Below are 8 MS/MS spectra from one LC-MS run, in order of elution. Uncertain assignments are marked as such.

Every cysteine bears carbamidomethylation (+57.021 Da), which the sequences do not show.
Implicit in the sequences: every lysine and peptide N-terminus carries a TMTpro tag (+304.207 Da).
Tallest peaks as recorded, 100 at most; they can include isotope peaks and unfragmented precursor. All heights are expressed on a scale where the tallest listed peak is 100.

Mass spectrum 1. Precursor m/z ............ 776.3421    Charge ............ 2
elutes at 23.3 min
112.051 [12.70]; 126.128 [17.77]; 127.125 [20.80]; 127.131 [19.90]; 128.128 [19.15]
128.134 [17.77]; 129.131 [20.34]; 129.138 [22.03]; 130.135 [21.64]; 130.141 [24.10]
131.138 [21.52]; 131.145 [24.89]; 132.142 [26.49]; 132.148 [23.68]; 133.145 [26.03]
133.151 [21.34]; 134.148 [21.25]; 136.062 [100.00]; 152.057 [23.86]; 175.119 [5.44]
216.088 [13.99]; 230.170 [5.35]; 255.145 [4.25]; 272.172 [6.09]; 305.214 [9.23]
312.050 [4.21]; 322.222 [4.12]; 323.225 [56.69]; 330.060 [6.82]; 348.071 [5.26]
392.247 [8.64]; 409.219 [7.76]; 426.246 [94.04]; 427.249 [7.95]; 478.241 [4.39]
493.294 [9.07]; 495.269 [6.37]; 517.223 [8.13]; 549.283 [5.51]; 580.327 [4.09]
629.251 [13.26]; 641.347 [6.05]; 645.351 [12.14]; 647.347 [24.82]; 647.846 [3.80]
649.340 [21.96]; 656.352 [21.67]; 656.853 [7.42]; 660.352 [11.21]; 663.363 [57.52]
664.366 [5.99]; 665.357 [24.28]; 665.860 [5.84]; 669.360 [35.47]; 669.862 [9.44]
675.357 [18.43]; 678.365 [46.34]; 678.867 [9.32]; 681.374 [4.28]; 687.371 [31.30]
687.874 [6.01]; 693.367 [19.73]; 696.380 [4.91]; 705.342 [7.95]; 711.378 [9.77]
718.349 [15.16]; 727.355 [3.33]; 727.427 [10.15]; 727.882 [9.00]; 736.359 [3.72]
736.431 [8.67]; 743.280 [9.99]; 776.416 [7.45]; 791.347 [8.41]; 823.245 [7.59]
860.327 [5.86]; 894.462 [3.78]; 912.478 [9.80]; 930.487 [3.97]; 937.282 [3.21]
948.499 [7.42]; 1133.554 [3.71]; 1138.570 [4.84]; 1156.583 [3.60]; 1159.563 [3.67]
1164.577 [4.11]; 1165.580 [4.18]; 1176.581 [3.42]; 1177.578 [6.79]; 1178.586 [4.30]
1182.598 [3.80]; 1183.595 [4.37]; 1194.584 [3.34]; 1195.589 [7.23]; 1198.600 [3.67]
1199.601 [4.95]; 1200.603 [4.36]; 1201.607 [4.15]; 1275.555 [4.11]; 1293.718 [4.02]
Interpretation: STST[Phospho]PTS[Phospho]PGPR 98%
Cleavages seen: 7 of 10
Ion assignments:
126.128 reporter
127.125 reporter
127.131 reporter
128.128 reporter
128.134 reporter
129.131 reporter
129.138 reporter
130.135 reporter
130.141 reporter
131.138 reporter
131.145 reporter
132.142 reporter
132.148 reporter
133.145 reporter
133.151 reporter
134.148 reporter
175.119 y1
255.145 y2-NH3
272.172 y2
305.214 cleaved tag
392.247 b1
409.219 y4-NH3
426.246 y4
427.249 y4+i
493.294 b2
495.269 y5-H3PO4
580.327 b3
663.363 b4-H3PO4
664.366 b4-H3PO4+i
693.367 y7-H3PO4
727.355 precursor-H3PO4^2
791.347 y7

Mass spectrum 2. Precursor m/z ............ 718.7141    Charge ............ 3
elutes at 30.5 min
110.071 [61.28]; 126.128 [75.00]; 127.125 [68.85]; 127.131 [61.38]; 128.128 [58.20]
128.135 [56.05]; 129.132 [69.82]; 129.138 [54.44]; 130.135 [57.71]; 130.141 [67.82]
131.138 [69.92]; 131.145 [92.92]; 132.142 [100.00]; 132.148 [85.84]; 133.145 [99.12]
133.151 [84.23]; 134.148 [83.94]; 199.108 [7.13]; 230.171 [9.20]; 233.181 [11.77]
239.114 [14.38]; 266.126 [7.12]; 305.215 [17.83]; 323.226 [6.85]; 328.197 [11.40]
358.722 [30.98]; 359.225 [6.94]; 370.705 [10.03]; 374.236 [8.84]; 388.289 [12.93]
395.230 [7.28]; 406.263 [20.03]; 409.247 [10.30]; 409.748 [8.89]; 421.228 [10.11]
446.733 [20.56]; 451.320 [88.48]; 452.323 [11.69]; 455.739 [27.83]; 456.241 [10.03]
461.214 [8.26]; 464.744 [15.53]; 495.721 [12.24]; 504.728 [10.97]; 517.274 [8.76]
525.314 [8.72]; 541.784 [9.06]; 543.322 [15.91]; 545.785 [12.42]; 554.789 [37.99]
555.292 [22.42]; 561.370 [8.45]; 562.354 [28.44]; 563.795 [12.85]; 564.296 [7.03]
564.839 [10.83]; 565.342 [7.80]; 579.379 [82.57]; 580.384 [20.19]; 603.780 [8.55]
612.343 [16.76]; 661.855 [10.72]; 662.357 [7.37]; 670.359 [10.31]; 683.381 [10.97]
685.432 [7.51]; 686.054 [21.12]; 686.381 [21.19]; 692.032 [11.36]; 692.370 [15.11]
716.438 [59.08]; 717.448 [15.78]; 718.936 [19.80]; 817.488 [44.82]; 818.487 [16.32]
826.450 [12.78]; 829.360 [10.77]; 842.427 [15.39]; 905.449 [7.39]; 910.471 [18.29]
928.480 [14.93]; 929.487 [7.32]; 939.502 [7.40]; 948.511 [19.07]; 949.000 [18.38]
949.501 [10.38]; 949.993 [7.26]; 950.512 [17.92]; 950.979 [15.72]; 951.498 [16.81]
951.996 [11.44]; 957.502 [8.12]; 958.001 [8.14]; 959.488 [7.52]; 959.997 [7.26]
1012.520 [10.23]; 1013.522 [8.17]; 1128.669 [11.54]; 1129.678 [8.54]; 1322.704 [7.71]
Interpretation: THS[Phospho]AGTSPTITHQK 99%
Cleavages seen: 7 of 13
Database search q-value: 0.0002
Ion assignments:
110.071 imm. H
126.128 reporter
127.125 reporter
127.131 reporter
128.128 reporter
128.135 reporter
129.132 reporter
129.138 reporter
130.135 reporter
130.141 reporter
131.138 reporter
131.145 reporter
132.142 reporter
132.148 reporter
133.145 reporter
133.151 reporter
134.148 reporter
199.108 int. PT
239.114 int. TH
266.126 int. HQ
305.215 cleaved tag
358.722 y3^2
359.225 y3^2+i
370.705 b5-H3PO4^2
406.263 b1
409.247 y4^2
409.748 y4^2+i
421.228 b6-H3PO4^2
451.320 y1
452.323 y1+i
461.214 b6-H2O^2
464.744 b7-H3PO4^2
504.728 b7-H2O^2
525.314 b2-H2O
543.322 b2
561.370 y2-H2O
562.354 y2-NH3
563.795 b9-H3PO4^2
564.296 b9-H3PO4^2+i
564.839 y7^2
565.342 y7^2+i
579.379 y2
580.384 y2+i
603.780 b9-H2O^2
612.343 b3-H3PO4
683.381 b4-H3PO4
686.054 precursor-H3PO4^3
716.438 y3
717.448 y3+i
817.488 y4
818.487 y4+i
928.480 b7-H3PO4
929.487 b7-H3PO4+i
1128.669 y7
1129.678 y7+i

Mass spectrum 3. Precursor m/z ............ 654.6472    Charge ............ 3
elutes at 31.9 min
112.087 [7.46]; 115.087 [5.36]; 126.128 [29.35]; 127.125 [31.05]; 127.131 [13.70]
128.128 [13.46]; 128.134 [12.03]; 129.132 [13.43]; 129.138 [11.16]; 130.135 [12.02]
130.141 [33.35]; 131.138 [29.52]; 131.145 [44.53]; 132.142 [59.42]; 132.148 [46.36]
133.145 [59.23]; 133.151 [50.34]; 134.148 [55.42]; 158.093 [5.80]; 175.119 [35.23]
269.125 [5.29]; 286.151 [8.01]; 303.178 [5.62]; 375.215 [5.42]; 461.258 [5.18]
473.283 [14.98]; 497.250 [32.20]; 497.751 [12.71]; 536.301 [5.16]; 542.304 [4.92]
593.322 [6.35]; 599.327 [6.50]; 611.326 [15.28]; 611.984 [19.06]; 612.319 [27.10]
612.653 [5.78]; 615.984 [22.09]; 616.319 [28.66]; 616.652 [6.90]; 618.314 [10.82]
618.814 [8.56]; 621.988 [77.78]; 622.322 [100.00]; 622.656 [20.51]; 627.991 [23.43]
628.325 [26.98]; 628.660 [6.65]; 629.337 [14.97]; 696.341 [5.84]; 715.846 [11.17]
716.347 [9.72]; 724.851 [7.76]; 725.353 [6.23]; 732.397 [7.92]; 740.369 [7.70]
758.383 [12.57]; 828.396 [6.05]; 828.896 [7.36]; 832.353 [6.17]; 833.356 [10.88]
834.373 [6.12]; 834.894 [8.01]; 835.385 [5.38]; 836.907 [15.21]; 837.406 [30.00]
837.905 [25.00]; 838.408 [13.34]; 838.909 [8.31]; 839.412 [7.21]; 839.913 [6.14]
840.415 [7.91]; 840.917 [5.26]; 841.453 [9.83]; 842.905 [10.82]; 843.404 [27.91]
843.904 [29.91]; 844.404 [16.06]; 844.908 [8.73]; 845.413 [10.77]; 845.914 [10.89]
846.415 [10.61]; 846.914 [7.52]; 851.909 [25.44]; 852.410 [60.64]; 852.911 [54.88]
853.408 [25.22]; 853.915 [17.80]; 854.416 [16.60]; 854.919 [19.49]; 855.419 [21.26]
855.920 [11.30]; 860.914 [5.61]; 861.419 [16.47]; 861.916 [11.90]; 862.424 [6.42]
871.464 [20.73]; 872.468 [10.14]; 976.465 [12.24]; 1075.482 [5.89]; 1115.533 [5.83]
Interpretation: SSGGREDLESS[Phospho]GLQR 90% / SSGGREDLES[Phospho]SGLQR 5%
Too few site-determining ions to place the modification firmly.
Cleavages seen: 8 of 14
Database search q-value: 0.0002
Ion assignments, assuming the first:
112.087 imm. R-NH3
126.128 reporter
127.125 reporter
127.131 reporter
128.128 reporter
128.134 reporter
129.132 reporter
129.138 reporter
130.135 reporter
130.141 reporter
131.138 reporter
131.145 reporter
132.142 reporter
132.148 reporter
133.145 reporter
133.151 reporter
134.148 reporter
158.093 y1-NH3
175.119 y1
286.151 y2-NH3
303.178 y2
375.215 b5^2
473.283 y4
497.250 b7^2
497.751 b7^2+i
536.301 b3
542.304 y5-H3PO4
593.322 b4
618.314 b9^2
618.814 b9^2+i
621.988 precursor-H3PO4^3
622.322 precursor-H3PO4^3+i
622.656 precursor-H3PO4^3+2i
629.337 y6-H3PO4
696.341 b11-H3PO4^2
724.851 b12-H3PO4^2
725.353 b12-H3PO4^2+i
732.397 b5-NH3
758.383 y7-H3PO4
871.464 y8-H3PO4
872.468 y8-H3PO4+i
976.465 b7-NH3
1115.533 y10-H3PO4

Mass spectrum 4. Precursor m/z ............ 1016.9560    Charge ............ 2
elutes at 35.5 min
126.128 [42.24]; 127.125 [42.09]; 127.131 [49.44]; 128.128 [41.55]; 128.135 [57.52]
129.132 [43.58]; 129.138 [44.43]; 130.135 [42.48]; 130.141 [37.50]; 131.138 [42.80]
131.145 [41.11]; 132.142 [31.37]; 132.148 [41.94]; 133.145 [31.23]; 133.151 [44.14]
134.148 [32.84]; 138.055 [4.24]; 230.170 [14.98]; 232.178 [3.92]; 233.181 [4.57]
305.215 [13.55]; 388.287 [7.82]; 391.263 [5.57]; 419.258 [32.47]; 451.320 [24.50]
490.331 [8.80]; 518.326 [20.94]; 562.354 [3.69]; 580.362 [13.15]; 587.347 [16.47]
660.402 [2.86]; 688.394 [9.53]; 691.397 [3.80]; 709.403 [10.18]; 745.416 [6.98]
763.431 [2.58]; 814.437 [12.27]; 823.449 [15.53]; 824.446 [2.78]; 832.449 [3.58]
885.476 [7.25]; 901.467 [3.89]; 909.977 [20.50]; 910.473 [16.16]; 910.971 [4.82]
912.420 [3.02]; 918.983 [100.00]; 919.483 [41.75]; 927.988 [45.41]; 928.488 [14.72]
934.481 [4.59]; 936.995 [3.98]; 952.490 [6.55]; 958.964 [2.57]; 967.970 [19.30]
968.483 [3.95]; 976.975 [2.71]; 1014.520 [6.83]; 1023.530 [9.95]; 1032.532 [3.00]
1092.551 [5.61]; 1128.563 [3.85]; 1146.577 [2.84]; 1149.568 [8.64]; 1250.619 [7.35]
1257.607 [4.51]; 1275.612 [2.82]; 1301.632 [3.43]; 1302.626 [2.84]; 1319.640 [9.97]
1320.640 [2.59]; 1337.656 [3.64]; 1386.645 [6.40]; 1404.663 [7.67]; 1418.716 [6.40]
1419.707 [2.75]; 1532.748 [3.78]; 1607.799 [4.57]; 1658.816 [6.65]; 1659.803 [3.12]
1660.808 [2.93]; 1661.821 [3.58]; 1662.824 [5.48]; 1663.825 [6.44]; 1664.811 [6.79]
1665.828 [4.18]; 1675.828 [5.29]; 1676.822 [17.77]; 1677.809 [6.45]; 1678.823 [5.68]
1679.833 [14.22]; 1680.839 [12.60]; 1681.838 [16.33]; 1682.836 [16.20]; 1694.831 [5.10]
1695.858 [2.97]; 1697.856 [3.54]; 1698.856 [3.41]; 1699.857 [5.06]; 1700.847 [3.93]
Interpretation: NVS[Phospho]TGS[Phospho]AENEEK 85% / NVST[Phospho]GS[Phospho]AENEEK 10%
Too few site-determining ions to place the modification firmly.
Cleavages seen: 8 of 11
Ion assignments, assuming the first:
126.128 reporter
127.125 reporter
127.131 reporter
128.128 reporter
128.135 reporter
129.132 reporter
129.138 reporter
130.135 reporter
130.141 reporter
131.138 reporter
131.145 reporter
132.142 reporter
132.148 reporter
133.145 reporter
133.151 reporter
134.148 reporter
305.215 cleaved tag
391.263 a1
419.258 b1
451.320 y1
490.331 a2
518.326 b2
562.354 y2-H2O
580.362 y2
587.347 b3-H3PO4
688.394 b4-H3PO4
691.397 y3-H2O
709.403 y3
745.416 b5-H3PO4
823.449 y4
824.446 y4+i
912.420 b6-H3PO4
934.481 y5-H2O
952.490 y5
967.970 precursor-H3PO4^2
1023.530 y6
1092.551 y7-H3PO4
1149.568 y8-H3PO4
1250.619 y9-H3PO4

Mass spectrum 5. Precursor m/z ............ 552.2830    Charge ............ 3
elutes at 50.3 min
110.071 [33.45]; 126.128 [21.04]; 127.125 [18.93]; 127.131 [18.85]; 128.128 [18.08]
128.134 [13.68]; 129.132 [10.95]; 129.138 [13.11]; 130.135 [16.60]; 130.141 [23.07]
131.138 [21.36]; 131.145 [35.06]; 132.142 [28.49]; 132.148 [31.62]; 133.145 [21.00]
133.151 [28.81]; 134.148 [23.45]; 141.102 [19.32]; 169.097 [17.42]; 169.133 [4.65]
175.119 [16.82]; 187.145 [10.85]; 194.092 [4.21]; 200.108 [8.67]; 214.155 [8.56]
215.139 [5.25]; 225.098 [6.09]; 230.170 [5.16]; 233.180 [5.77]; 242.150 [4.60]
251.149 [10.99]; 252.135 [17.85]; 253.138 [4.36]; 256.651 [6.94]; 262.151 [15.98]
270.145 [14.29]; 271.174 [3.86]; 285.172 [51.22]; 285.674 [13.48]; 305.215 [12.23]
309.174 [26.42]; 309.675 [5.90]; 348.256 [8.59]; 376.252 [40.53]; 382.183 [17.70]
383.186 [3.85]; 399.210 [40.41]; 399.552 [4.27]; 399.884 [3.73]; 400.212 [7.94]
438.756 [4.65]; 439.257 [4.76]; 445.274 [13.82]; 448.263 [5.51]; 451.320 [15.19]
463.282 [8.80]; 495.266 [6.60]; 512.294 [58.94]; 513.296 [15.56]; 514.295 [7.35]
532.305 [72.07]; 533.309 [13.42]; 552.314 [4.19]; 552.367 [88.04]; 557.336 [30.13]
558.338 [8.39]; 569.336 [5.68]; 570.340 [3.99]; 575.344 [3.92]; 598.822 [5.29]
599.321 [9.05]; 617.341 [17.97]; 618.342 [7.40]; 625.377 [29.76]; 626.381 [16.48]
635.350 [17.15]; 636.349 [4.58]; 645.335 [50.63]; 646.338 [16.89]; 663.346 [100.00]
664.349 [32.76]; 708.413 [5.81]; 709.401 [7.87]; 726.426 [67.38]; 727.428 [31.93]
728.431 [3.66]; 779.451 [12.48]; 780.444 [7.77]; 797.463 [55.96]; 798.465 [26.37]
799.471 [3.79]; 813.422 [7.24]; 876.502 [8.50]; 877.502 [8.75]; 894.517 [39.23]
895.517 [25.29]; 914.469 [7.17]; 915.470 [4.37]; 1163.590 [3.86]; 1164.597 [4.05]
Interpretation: ASS[Phospho]MPATLLHSR 95%
Cleavages seen: 10 of 11
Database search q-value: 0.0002
Ion assignments:
110.071 imm. H
126.128 reporter
127.125 reporter
127.131 reporter
128.128 reporter
128.134 reporter
129.132 reporter
129.138 reporter
130.135 reporter
130.141 reporter
131.138 reporter
131.145 reporter
132.142 reporter
132.148 reporter
133.145 reporter
133.151 reporter
134.148 reporter
141.102 int. PA-CO
169.097 int. PA
175.119 y1
187.145 int. TL-CO
200.108 y3^2
215.139 int. TL
225.098 int. HS
251.149 int. LH
252.135 int. PAT-H2O
253.138 int. PAT-H2O+i
256.651 y4^2
262.151 y2
270.145 int. PAT
305.215 cleaved tag
348.256 a1
376.252 b1
382.183 y3-NH3
383.186 y3-NH3+i
399.210 y3
400.212 y3+i
438.756 y8-H2O^2
439.257 y8-H2O^2+i
445.274 b2-H2O
463.282 b2
495.266 y4-NH3
512.294 y4
513.296 y4+i
514.295 y4+2i
532.305 b3-H3PO4
533.309 b3-H3PO4+i
625.377 y5
626.381 y5+i
663.346 b4-H3PO4
664.349 b4-H3PO4+i
708.413 y6-H2O
709.401 y6-NH3
726.426 y6
727.428 y6+i
728.431 y6+2i
779.451 y7-H2O
780.444 y7-NH3
797.463 y7
798.465 y7+i
799.471 y7+2i
876.502 y8-H2O
877.502 y8-H2O+i
894.517 y8
895.517 y8+i

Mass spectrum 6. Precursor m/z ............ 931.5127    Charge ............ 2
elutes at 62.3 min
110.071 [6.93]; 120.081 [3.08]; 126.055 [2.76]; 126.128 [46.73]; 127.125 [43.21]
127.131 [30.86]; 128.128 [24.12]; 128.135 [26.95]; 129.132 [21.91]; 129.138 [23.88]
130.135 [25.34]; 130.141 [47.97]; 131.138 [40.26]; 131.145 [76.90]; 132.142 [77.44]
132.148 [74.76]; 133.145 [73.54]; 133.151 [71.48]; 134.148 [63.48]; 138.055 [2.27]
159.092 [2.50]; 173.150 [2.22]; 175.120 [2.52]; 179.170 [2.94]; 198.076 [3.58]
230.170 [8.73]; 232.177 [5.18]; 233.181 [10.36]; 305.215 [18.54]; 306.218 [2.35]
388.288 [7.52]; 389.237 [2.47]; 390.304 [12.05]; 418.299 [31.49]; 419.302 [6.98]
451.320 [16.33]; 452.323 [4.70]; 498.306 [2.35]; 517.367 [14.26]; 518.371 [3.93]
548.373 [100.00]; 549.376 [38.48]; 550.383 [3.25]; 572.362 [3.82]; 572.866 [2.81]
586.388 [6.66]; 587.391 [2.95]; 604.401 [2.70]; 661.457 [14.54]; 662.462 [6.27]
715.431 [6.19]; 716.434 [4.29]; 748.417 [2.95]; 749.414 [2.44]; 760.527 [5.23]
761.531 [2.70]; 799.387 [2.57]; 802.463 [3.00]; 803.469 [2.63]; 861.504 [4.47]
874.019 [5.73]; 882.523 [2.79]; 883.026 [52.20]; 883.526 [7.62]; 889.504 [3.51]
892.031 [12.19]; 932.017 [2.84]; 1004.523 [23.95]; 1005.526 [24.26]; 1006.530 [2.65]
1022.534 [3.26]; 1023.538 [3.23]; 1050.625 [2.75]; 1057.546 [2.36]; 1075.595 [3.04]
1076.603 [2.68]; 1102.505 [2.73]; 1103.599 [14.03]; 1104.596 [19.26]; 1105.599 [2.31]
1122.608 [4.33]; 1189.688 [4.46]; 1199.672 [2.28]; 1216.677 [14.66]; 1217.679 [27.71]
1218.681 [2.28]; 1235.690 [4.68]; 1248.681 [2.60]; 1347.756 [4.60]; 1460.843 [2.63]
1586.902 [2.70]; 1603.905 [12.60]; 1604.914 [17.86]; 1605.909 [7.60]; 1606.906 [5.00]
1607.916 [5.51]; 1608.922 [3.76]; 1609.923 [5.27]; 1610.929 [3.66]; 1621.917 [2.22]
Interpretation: LVSES[Phospho]SDVLPK 95%
Cleavages seen: 7 of 10
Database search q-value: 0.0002
Ion assignments:
126.128 reporter
127.125 reporter
127.131 reporter
128.128 reporter
128.135 reporter
129.132 reporter
129.138 reporter
130.135 reporter
130.141 reporter
131.138 reporter
131.145 reporter
132.142 reporter
132.148 reporter
133.145 reporter
133.151 reporter
134.148 reporter
305.215 cleaved tag
306.218 cleaved tag+i
390.304 a1
418.299 b1
419.302 b1+i
451.320 y1
452.323 y1+i
517.367 b2
518.371 b2+i
548.373 y2
549.376 y2+i
550.383 y2+2i
586.388 b3-H2O
587.391 b3-H2O+i
604.401 b3
661.457 y3
662.462 y3+i
715.431 b4-H2O
716.434 b4-H2O+i
760.527 y4
761.531 y4+i
802.463 b5-H3PO4
803.469 b5-H3PO4+i
882.523 precursor-H3PO4^2
889.504 b6-H3PO4
1004.523 b7-H3PO4
1005.526 b7-H3PO4+i
1006.530 b7-H3PO4+2i
1102.505 b7
1103.599 b8-H3PO4
1104.596 b8-H3PO4+i
1105.599 b8-H3PO4+2i
1216.677 b9-H3PO4

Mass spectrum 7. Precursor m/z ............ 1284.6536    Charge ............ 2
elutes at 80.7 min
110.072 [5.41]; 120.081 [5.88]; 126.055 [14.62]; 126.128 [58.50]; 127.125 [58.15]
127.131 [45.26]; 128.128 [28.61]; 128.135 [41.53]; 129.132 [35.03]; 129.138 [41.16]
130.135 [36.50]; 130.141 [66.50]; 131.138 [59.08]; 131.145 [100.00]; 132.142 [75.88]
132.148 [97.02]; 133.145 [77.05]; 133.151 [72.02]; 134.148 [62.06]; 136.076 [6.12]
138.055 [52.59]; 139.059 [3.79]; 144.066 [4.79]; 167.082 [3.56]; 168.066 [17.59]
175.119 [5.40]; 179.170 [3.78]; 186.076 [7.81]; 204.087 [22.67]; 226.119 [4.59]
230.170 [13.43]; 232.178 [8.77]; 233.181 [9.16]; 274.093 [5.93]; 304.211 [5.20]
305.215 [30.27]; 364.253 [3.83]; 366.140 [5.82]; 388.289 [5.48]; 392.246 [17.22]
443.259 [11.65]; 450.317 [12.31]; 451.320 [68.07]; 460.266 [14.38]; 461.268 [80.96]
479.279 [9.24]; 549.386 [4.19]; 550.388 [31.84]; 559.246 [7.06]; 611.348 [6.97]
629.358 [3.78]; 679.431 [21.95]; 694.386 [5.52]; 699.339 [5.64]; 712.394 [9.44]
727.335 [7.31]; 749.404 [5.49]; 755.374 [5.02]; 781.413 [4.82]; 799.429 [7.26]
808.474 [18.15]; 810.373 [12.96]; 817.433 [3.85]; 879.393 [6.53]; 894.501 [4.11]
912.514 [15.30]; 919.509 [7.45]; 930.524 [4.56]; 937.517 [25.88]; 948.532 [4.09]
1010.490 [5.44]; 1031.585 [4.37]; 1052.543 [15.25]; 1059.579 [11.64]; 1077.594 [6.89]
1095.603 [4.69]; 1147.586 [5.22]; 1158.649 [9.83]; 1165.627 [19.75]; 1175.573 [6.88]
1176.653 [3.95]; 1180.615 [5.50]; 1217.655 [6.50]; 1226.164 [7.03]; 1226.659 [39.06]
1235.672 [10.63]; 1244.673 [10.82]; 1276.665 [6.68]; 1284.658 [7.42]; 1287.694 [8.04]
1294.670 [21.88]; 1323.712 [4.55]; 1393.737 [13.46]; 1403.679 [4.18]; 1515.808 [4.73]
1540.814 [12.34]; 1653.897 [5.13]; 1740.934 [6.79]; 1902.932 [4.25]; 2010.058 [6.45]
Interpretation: SS[Phospho]PATSLFVELDEEEVK 99%
Cleavages seen: 15 of 16
Ion assignments:
120.081 imm. F
126.128 reporter
127.125 reporter
127.131 reporter
128.128 reporter
128.135 reporter
129.132 reporter
129.138 reporter
130.135 reporter
130.141 reporter
131.138 reporter
131.145 reporter
132.142 reporter
132.148 reporter
133.145 reporter
133.151 reporter
134.148 reporter
305.215 cleaved tag
364.253 a1
392.246 b1
451.320 y1
461.268 b2-H3PO4
550.388 y2
559.246 b2
629.358 b4-H3PO4
679.431 y3
699.339 a4
727.335 b4
808.474 y4
810.373 b5-H2O
817.433 b6-H3PO4
919.509 y5-H2O
930.524 b7-H3PO4
937.517 y5
1010.490 b7-H2O
1052.543 y6
1077.594 b8-H3PO4
1165.627 y7
1175.573 b8
1176.653 b9-H3PO4
1235.672 precursor-H3PO4^2
1276.665 y8-H2O
1284.658 precursor^2
1294.670 y8
1393.737 y9
1403.679 b10
1540.814 y10
1653.897 y11
1740.934 y12
2010.058 y15

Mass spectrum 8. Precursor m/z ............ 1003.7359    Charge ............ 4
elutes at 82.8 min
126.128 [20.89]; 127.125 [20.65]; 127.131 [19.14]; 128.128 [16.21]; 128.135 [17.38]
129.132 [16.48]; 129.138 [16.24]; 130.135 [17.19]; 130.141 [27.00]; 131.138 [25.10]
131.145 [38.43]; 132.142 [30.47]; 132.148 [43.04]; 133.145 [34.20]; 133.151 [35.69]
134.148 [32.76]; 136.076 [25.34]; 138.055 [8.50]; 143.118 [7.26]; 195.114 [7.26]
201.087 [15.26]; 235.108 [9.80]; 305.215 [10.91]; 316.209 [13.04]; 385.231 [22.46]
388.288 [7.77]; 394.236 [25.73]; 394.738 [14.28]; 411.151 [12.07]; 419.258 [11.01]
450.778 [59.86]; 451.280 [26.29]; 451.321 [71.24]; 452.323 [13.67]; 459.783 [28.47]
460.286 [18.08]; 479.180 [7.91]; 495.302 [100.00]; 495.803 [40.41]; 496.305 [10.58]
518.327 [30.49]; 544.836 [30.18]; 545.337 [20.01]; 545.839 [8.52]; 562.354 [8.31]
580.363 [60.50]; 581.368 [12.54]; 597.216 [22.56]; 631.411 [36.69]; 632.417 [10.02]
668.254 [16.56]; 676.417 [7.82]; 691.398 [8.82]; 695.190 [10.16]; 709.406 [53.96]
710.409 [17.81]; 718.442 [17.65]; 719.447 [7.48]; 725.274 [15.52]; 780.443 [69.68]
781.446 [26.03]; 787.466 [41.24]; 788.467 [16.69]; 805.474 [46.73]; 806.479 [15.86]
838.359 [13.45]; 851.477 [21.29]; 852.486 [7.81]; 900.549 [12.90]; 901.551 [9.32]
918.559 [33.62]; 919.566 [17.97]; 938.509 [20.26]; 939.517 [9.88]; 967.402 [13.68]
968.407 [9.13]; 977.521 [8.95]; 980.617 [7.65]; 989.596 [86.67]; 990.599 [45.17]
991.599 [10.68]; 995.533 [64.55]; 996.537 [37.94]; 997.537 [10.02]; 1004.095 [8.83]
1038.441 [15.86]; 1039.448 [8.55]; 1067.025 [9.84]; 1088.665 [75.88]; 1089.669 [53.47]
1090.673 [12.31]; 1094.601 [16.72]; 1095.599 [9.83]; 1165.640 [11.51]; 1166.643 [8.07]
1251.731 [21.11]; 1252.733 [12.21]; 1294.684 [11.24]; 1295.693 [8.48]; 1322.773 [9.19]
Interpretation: NVLSSLAVYAEDSEPES[Phospho]DGEAGIEAVGSAAEEK 80% / NVLSSLAVYAEDS[Phospho]EPESDGEAGIEAVGSAAEEK 15%
Too few site-determining ions to place the modification firmly.
Ion assignments, assuming the first:
126.128 reporter
127.125 reporter
127.131 reporter
128.128 reporter
128.135 reporter
129.132 reporter
129.138 reporter
130.135 reporter
130.141 reporter
131.138 reporter
131.145 reporter
132.142 reporter
132.148 reporter
133.145 reporter
133.151 reporter
134.148 reporter
136.076 imm. Y
201.087 int. AE
235.108 int. YA
305.215 cleaved tag
419.258 b1
451.321 y1
452.323 y1+i
479.180 int. YAED
518.327 b2
562.354 y2-H2O
580.363 y2
581.368 y2+i
631.411 b3
632.417 b3+i
691.398 y3-H2O
695.190 int. PES[Phospho]DGE
709.406 y3
710.409 y3+i
718.442 b4
719.447 b4+i
780.443 y4
781.446 y4+i
787.466 b5-H2O
788.467 b5-H2O+i
805.474 b5
806.479 b5+i
851.477 y5
852.486 y5+i
900.549 b6-H2O
901.551 b6-H2O+i
918.559 b6
919.566 b6+i
938.509 y6
939.517 y6+i
977.521 y7-H2O
989.596 b7
990.599 b7+i
991.599 b7+2i
995.533 y7
996.537 y7+i
997.537 y7+2i
1088.665 b8
1089.669 b8+i
1090.673 b8+2i
1094.601 y8
1095.599 y8+i
1165.640 y9
1166.643 y9+i
1251.731 b9
1252.733 b9+i
1294.684 y10
1295.693 y10+i
1322.773 b10

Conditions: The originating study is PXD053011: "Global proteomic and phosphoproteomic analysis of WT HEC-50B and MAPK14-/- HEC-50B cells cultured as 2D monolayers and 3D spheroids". The origin of the sample is Homo sapiens. Sample details: strain: HEC-50B; material: cells; time: 12 days culture; extract: phosphopeptides (Fe-NTA enrichment); mixed conditions: wild type and MAPK14 knockout, 2D monolayer and 3D spheroid; fraction: 3. Peptides were generated by digestion with trypsin. Tandem mass spectra were obtained on Orbitrap Exploris 480 by means of HCD fragmentation.